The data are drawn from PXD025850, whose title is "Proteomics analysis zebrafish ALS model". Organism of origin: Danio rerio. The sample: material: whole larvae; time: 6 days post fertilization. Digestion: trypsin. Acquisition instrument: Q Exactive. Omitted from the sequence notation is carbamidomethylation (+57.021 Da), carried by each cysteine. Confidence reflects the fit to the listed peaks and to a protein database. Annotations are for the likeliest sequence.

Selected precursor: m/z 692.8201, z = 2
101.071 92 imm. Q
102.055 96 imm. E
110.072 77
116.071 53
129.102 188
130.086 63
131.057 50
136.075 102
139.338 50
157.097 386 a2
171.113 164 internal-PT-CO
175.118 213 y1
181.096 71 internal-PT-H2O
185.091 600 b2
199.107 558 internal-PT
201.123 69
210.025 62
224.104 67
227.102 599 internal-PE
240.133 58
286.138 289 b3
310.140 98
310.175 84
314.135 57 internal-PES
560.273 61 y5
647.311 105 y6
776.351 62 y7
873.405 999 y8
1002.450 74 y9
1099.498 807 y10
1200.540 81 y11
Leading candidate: SPTPEPESAAQDR (firm)
Formula: C56H89N17O24; Calculated monoisotopic mass: 1383.6266 Da; Residues whose order the peaks leave open: S1-P2, A9-D12